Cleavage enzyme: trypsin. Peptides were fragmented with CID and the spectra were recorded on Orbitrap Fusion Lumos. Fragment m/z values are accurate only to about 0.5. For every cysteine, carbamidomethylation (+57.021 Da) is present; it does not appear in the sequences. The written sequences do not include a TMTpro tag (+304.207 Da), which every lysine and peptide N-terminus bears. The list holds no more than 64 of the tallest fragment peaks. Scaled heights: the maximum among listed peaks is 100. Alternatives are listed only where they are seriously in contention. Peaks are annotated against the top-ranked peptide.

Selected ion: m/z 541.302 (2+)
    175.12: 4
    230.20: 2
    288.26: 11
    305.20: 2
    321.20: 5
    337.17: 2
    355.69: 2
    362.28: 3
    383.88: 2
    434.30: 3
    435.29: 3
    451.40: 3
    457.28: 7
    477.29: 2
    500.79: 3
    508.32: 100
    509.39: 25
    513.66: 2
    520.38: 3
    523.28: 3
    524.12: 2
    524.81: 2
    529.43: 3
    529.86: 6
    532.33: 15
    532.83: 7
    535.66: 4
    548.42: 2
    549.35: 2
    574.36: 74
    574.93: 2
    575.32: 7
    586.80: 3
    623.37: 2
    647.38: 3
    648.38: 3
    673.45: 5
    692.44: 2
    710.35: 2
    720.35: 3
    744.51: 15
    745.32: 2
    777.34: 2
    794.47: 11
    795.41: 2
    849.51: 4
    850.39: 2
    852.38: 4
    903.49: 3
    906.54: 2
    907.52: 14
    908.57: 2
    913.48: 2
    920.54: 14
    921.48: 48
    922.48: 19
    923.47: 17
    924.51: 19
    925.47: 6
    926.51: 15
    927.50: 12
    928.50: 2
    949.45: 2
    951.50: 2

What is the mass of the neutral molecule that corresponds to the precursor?
The neutral mass is 1080.589 Da, from (m/z − 1.00728) × 2.

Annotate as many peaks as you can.
175.12 → y1
508.32 → y4
623.37 → y5
720.35 → y6
362.28 → b1
574.36 → b3
673.45 → b4
744.51 → b5
907.52 → b6
321.20 → y2-17
532.33 → parent-18^2
509.39 → y4 isotope
745.32 → b5 isotope
908.57 → b6 isotope

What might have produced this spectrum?
GPDVAYR
Conf.: high